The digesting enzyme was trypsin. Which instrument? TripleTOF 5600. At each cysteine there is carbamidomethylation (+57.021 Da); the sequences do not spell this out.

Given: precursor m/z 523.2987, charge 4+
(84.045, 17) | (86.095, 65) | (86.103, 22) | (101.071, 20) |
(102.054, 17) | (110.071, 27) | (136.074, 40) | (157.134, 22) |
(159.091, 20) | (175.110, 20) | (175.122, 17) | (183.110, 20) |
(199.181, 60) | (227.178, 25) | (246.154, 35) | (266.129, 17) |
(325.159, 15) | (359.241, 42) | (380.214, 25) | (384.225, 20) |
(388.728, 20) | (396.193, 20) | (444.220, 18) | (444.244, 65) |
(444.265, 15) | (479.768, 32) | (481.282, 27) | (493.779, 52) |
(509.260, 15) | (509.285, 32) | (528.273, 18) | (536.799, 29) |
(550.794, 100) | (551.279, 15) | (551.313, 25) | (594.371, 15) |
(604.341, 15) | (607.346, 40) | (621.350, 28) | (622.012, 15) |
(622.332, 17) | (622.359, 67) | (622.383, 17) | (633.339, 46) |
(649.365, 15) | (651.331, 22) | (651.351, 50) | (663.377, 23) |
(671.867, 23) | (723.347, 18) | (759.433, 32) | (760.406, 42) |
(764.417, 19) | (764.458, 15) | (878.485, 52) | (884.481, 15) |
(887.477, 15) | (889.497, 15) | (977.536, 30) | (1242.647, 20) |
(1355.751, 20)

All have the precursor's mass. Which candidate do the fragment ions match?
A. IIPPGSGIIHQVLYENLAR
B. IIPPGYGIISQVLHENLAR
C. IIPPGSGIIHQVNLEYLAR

Selected: C, IIPPGSGIIHQVNLEYLAR.

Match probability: 99%
Assignments:
imm(E-H2O) 84.045
imm(L/I) 86.095
imm(Q) 101.071
imm(E) 102.054
imm(H) 110.071
imm(Y) 136.074
y1 175.122
a2 199.181
b2 227.178
y2 246.154
y3 359.241
y13 3+ 509.285
b7-H2O 604.341
y17 3+ 622.012
b7 622.359
y5-H2O 633.339
y5 651.351
y6 764.417
y7 878.485
y8 977.536
y10 1242.647
y11 1355.751